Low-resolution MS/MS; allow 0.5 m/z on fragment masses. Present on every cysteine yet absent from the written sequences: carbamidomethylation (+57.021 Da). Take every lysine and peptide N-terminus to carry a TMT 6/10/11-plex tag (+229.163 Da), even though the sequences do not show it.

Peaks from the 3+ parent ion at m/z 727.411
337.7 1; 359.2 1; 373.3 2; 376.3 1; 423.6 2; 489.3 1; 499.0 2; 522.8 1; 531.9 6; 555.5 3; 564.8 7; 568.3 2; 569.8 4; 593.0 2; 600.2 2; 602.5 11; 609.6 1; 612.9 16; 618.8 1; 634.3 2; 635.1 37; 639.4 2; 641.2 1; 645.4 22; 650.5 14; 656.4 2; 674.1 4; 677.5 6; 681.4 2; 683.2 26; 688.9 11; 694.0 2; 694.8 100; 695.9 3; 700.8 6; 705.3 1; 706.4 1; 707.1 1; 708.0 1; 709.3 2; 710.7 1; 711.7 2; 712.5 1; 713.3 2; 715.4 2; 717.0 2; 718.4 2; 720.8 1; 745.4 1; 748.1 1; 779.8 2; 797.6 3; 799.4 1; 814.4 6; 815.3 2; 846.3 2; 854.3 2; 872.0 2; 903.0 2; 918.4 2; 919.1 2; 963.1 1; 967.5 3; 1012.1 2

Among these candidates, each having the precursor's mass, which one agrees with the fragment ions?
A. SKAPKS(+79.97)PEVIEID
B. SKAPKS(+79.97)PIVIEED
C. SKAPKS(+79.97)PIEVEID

Answer: A
Totals of matched b and y ions: 13 for A, 8 for B and 11 for C.

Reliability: confident
Peaks accounted for: 814.4 = y7, 718.4 = y10(2+), 373.3 = b3(2+), 602.5 = b10(3+), 967.5 = b11(2+), 645.4 = b11(3+), 635.1 = b6-H3PO4(2+), 854.3 = b10-H3PO4(2+), 612.9 = b11-H3PO4(3+), 650.5 = b12-H3PO4(3+), 683.2 = b12(3+) or b7-H3PO4(2+), 694.8 = prec-H3PO4(3+), 815.3 = y7+i